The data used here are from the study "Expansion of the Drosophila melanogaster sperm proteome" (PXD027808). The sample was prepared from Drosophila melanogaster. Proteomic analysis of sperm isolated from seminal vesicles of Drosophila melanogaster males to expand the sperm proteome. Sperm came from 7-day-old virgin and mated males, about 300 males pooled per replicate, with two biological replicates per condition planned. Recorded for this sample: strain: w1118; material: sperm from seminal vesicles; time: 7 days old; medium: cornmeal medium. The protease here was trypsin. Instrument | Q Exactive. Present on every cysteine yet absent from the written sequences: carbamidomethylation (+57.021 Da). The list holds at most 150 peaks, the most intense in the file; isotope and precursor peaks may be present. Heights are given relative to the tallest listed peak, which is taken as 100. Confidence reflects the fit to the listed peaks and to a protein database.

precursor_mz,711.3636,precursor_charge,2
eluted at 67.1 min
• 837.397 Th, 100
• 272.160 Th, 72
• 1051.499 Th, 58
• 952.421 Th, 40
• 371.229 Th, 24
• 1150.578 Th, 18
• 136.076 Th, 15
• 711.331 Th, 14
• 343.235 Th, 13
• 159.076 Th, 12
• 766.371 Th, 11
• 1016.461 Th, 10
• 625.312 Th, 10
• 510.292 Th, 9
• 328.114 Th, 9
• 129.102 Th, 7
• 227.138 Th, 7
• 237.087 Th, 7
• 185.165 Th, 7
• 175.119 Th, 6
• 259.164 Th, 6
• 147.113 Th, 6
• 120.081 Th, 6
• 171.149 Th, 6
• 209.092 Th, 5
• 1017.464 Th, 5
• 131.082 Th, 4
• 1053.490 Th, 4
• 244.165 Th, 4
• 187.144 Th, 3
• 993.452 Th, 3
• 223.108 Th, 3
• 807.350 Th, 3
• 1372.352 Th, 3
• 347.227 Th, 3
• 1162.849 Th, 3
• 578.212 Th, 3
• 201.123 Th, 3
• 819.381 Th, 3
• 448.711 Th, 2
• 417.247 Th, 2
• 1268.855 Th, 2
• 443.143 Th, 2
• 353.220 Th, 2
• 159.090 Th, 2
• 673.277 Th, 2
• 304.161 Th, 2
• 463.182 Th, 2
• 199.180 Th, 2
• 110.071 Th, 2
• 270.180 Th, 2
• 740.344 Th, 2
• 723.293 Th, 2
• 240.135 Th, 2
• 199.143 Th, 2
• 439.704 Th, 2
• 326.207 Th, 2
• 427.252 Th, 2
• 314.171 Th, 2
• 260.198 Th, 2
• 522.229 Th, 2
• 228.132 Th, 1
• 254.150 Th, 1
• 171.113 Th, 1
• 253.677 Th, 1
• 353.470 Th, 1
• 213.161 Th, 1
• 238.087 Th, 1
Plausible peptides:
  TGLVVDPDDYSIK (high)
Elemental formula: C63H100N14O23; Error: +2.9 ppm; Bond coverage: 11 of 12; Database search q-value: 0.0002; Source protein: MIP05510p (CG12973, Q9VP43); Residues: 676-688; Taxon: Drosophila melanogaster
Peak labels:
- y1-18, 129.102
- a2, 131.082
- imm(Y), 136.076
- y1, 147.113
- b2, 159.076
- int(GL), 171.113
- int(VV-28), 171.149
- int(LV-28), 185.165
- int(VV), 199.143
- int(SI), 201.123
- int(LV), 213.161
- a3, 244.165
- b3-18, 254.150
- y2, 260.198
- int(GLV), 270.180
- b3, 272.160
- int(VVD), 314.171
- int(DPD), 328.114
- a4, 343.235
- y3, 347.227
- b4-18, 353.220
- b4, 371.229
- int(LVVD), 427.252
- int(DPDD), 443.143
- y4, 510.292
- int(PDDYS), 578.212
- y5, 625.312
- y6, 740.344
- y7-18, 819.381
- y7, 837.397
- y8, 952.421
- y9, 1051.499